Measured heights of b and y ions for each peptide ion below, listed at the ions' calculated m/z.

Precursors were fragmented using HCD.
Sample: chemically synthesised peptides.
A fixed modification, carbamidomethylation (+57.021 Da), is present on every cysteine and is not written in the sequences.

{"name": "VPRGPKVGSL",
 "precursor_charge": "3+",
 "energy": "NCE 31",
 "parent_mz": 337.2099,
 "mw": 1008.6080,
 "MZ": [132.1019,197.1284,219.1339,276.1554,318.2030,353.2296,407.2507,410.2510,455.7771,503.3188,507.3038,600.3715,635.3987],
 "RelativeIntensity": [64,17,42,8,37,7,8,5,100,5,5,7,45],
 "annotation": ["y1","b2","y2","y3","b6^2","b3","y8^2","b4","y9^2","y5","b5","y6","b6"]}

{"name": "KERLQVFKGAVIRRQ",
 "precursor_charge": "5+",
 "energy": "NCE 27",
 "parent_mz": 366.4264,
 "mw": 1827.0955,
 "MZ": [147.0764,207.6266,224.4819,248.1609,258.1448,264.1686,267.1681,286.6850,303.1775,309.8664,328.1979,336.2192,343.8783,358.8892,371.7378,377.7321,386.5645,391.9120,400.2485,414.2459,419.5873,451.2664,464.2960,472.2929,515.3138,537.8302,543.8246,579.3431,587.3644,651.3937,655.3886,671.4311,754.4570,901.5254],
 "RelativeIntensity": [1,1,1,1,1,1,1,4,1,1,4,38,1,3,13,17,1,1,100,1,1,3,20,1,1,9,1,1,2,1,2,1,1,1],
 "annotation": ["y1","b3^2","y5^3","y6^3","b2","b4^2","y7^3","y4^2","y2","y8^3","b5^2","y5^2","b8^3","y9^3","y6^2","b6^2","b10^3","y10^3","y7^2","b3","b11^3","b7^2","y8^2","y12^3","b8^2","y9^2","b9^2","b10^2","y10^2","y11^2","b5","y5","b6","b7"]}

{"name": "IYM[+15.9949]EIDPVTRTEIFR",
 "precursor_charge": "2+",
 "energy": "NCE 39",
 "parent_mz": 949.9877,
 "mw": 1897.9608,
 "MZ": [175.1190,277.1547,322.1874,424.1901,435.2714,461.7589,511.2931,553.2327,559.8195,564.3140,617.3329,665.3617,668.3343,673.8750,738.3963,1118.6317],
 "RelativeIntensity": [21,9,3,1,7,1,1,1,100,2,1,5,1,2,1,3],
 "annotation": ["y1","b2","y2","b3","y3","y7^2","y8^2","b4","y9^2","y4","y10^2","y5","b11^2","y11^2","y12^2","y9"]}

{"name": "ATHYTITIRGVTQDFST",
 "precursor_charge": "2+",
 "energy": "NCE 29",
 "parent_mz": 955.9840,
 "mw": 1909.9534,
 "MZ": [120.0655,207.0975,310.1510,473.2143,574.2620,607.3380,657.8619,687.3461,698.2991,721.8912,779.4046,788.3937,801.4121,852.9388,869.9416,896.4548,1010.4902,1057.5789,1123.5742,1213.6688,1224.6219,1314.7164,1337.7059,1438.7537,1442.7750,1557.8020,1601.8170],
 "RelativeIntensity": [4,5,100,41,27,5,5,12,5,8,74,6,7,32,42,23,17,11,21,17,55,9,38,83,5,13,62],
 "annotation": ["y1","y2","b3","b4","b5","b11^2","b12^2","b6","y6","b13^2","b14^2","b7","y14^2","b15^2","y15^2","b16^2","y9","b9","y10","b11","y11","b12","y12","y13","b13","b14","y14"]}

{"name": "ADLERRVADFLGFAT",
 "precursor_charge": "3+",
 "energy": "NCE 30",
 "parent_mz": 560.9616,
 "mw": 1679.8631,
 "MZ": [120.0655,187.0713,191.1026,300.1554,371.2037,420.7379,456.2565,513.7700,585.2991,587.3042,643.8462,672.3569,745.8912,781.4097],
 "RelativeIntensity": [42,1,12,1,1,2,1,26,11,10,8,86,100,54],
 "annotation": ["y1","b2","y2","b3","b6^2","b7^2","b8^2","b9^2","b5","b10^2","b11^2","b12^2","b13^2","b14^2"]}

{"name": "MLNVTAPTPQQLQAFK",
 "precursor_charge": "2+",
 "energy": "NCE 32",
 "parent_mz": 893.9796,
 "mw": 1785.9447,
 "MZ": [147.1128,245.1318,294.1812,359.1747,365.2183,458.2432,480.2691,493.2769,530.7929,559.2908,579.3193,606.3610,614.8379,630.3279,665.3617,734.4196,862.4781,959.5309,1060.5786,1157.6313,1228.6685,1329.7162,1428.7845,1542.8275],
 "RelativeIntensity": [4,19,5,57,8,9,6,7,1,5,4,9,2,10,5,5,2,42,5,100,29,30,3,1],
 "annotation": ["y1","b2","y2","b3","y3","b4","y8^2","y4","y9^2","b5","y10^2","y5","y11^2","b6","y12^2","y6","y7","y8","y9","y10","y11","y12","y13","y14"]}

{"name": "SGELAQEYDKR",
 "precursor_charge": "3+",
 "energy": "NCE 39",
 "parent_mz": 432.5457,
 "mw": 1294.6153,
 "MZ": [145.0608,152.1106,175.1190,274.1034,291.1557,303.2139,355.6770,387.1874,418.2408,419.7063,455.2249,458.2245,511.7669,581.3042,710.3468,838.4053,909.4424,1022.5266],
 "RelativeIntensity": [24,1,35,11,4,100,1,1,10,2,4,1,1,16,24,11,15,2],
 "annotation": ["b2","y2^2","y1","b3","y4^2","y2","y5^2","b4","y3","y6^2","y7^2","b5","y8^2","y4","y5","y6","y7","y8"]}

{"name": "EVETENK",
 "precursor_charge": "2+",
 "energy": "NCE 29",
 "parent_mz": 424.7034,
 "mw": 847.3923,
 "MZ": [147.1128,229.1183,261.1557,390.1983,491.2460,719.3570],
 "RelativeIntensity": [98,16,80,29,100,6],
 "annotation": ["y1","b2","y2","y3","y4","y6"]}

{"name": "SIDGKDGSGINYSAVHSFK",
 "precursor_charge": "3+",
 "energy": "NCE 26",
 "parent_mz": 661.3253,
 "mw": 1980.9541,
 "MZ": [147.1128,201.1234,259.6397,294.1812,316.1503,344.6925,373.1718,381.2133,388.2085,465.7300,469.7402,501.2667,518.2722,522.7515,526.7616,604.2831,616.2937,617.3406,647.7991,655.3304,683.8411,688.3777,732.8519,741.3546,775.4097,801.3813,805.4021,817.3687,833.9128,844.8973,891.4263,918.4316,930.4527,938.4730,1044.4956,1052.5160],
 "RelativeIntensity": [8,34,1,5,9,2,2,13,11,3,16,2,21,14,23,10,2,15,5,27,2,27,2,13,68,6,6,28,19,3,100,2,22,31,24,27],
 "annotation": ["y1","b2","y4^2","y2","b3","y6^2","b4","y3","y7^2","b10^2","y8^2","b5","y4","b11^2","y9^2","b12^2","b6","y5","b13^2","y12^2","y13^2","y6","b15^2","y14^2","y7","b16^2","y15^2","b9","y16^2","b17^2","y17^2","b18^2","b10","y8","b11","y9"]}

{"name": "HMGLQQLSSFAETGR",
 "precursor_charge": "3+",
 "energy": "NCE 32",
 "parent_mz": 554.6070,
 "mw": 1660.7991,
 "MZ": [175.1190,232.1404,269.1067,284.1390,326.1281,333.1881,340.6718,348.1683,404.7104,439.2122,448.2263,462.2307,533.2678,567.2708,680.3362,695.3293,767.3682,808.4134,854.4003,895.4454,967.4843,982.4775,1129.5459],
 "RelativeIntensity": [7,5,15,30,6,21,6,27,8,48,8,36,73,61,40,81,61,15,100,4,14,5,2],
 "annotation": ["y1","y2","b2","b5^2","b3","y3","y6^2","b6^2","b7^2","b4","b8^2","y4","y5","b5","y6","b6","y7","b7","y8","b8","y9","b9","b10"]}

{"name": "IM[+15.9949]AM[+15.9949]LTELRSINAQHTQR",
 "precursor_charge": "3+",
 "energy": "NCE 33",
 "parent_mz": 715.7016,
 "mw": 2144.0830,
 "MZ": [175.1190,261.1267,332.1638,484.2570,662.3657,669.3427,777.4108,833.9528,854.4227,907.4705,942.9891,1016.5068,1054.5388],
 "RelativeIntensity": [43,29,12,10,37,15,51,60,17,28,100,11,12],
 "annotation": ["y1","b2","b3","y8^2","y11^2","y5","y13^2","y14^2","y7","y15^2","y16^2","y17^2","y9"]}

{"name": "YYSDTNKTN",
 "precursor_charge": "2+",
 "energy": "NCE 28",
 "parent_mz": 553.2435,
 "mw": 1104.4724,
 "MZ": [133.0608,234.1084,327.1339,362.2034,414.1660,471.7118,476.2463,577.2940,692.3210,779.3530,872.3785,942.4163,973.4261],
 "RelativeIntensity": [11,4,26,7,4,4,6,12,14,100,3,18,5],
 "annotation": ["y1","y2","b2","y3","b3","y8^2","y4","y5","y6","y7","b7","y8","b8"]}

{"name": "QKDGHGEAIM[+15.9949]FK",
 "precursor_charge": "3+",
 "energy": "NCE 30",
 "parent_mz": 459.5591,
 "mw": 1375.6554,
 "MZ": [147.1128,294.1812,412.1883,441.2166,474.7340,503.2448,554.3007,560.7582,615.7822,624.8057,625.3378,754.3804,811.4019],
 "RelativeIntensity": [72,65,11,63,35,37,42,100,14,28,84,26,85],
 "annotation": ["y1","y2","b8^2","y3","y8^2","y9^2","y4","y10^2","b11^2","y11^2","y5","y6","y7"]}

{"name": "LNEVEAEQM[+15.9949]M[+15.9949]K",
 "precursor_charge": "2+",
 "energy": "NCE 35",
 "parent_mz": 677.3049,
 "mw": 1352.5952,
 "MZ": [147.1128,228.1343,294.1482,357.1768,441.1836,569.2422,698.2848,769.3219,898.3645,997.4329,1126.4755],
 "RelativeIntensity": [33,100,20,85,23,18,17,42,53,29,12],
 "annotation": ["y1","b2","y2","b3","y3","y4","y5","y6","y7","y8","y9"]}